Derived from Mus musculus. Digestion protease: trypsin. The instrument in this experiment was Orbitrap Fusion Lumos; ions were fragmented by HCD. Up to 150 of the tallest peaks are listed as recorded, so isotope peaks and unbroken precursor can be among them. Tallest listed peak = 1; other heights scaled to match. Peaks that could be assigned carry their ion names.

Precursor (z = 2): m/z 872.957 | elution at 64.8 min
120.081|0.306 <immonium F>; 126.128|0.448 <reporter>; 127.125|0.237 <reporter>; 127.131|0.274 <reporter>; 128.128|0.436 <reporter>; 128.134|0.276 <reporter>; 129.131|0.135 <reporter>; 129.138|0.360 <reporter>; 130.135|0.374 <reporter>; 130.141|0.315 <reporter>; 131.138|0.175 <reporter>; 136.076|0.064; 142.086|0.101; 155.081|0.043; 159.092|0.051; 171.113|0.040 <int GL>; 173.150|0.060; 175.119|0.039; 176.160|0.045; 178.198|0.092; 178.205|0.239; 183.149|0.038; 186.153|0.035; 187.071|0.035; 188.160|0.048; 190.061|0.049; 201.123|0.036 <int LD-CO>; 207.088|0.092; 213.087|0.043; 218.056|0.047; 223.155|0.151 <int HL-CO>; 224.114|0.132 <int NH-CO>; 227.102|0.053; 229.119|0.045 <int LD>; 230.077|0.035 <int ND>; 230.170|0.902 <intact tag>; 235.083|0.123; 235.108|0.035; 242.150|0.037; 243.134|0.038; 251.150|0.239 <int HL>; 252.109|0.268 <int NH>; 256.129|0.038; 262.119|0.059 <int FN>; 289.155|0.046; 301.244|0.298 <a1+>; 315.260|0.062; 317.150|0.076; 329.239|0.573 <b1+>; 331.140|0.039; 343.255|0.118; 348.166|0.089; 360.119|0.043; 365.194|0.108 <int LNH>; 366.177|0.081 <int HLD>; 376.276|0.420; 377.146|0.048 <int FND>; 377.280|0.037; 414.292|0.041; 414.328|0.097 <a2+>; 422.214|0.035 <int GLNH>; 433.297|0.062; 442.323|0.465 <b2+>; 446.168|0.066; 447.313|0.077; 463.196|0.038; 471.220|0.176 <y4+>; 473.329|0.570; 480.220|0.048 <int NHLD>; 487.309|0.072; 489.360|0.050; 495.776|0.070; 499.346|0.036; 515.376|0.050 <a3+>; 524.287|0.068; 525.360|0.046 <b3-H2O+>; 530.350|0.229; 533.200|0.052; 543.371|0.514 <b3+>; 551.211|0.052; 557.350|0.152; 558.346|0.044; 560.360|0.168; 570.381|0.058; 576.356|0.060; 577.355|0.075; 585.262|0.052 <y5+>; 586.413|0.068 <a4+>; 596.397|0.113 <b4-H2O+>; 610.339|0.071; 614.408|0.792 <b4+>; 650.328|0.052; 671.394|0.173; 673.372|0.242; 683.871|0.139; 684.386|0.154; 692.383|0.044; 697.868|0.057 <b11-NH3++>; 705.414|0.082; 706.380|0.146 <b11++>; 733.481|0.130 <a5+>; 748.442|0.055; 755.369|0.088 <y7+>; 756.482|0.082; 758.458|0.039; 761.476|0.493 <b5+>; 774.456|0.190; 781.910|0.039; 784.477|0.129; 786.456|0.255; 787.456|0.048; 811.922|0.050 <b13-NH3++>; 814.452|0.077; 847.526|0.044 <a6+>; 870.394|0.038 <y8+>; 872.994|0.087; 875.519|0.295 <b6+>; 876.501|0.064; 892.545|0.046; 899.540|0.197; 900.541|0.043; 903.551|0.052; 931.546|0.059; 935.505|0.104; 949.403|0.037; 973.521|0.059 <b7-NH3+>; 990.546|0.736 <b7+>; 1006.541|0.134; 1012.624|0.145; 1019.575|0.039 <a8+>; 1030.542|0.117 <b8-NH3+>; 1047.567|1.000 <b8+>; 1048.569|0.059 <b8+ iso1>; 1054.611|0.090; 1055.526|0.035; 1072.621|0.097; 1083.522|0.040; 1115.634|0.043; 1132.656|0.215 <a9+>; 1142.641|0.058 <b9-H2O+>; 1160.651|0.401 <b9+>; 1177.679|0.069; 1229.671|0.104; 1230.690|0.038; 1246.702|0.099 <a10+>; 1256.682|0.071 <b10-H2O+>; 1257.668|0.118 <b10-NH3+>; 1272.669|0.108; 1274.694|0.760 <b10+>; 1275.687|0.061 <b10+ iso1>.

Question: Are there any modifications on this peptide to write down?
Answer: Yes, as follows: a TMT 6/10/11-plex tag on the N-terminus.

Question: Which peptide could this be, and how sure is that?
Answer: [TMT6plex]-VITAFNDGLNHLDS - confident

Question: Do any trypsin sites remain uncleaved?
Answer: Zero missed sites.

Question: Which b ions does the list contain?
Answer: b1, b2, b3, b4, b5, b6, b7, b8, b9, b10 and b11.